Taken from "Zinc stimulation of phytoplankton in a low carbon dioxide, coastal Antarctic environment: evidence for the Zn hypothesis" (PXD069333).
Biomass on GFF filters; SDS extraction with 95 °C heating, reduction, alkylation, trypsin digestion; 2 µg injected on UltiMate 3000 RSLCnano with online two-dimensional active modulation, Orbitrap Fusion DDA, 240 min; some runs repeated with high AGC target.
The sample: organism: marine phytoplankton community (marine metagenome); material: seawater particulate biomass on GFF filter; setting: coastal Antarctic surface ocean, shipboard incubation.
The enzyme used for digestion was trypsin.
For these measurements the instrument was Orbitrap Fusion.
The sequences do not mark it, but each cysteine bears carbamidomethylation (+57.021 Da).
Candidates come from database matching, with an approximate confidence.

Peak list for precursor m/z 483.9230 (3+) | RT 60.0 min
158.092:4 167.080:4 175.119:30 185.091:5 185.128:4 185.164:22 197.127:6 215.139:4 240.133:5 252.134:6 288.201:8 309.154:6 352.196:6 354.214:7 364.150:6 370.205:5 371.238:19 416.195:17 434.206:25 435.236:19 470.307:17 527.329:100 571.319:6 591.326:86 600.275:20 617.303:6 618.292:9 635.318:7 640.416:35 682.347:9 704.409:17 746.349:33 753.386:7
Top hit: KGM(ox)TPSQIGVM(ox)LR 0.99
PTMs: oxidation on M3 and oxidation on M11
Monoisotopic mass: 1448.7480 Da
Error: -0.5 ppm
Intensity explained: 76%
Cleavages seen: 8 of 12
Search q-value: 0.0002
Measured neutral mass: 1448.747 Da
Stretches of unproven order: K1-M3, P5-S6, G9-V10
Explained peaks:
158.092  y1-NH3
167.080  b3^2
175.119  y1
185.091  internal-PS
288.201  y2
370.205  b4-CH4SO
371.238  y3-CH4SO
416.195  b4-H2O
434.206  b4
435.236  y3
470.307  y4-CH4SO
527.329  y5-CH4SO
591.326  y5
600.275  b6-H2O
618.292  b6
682.347  b7-CH4SO
704.409  y6
746.349  b7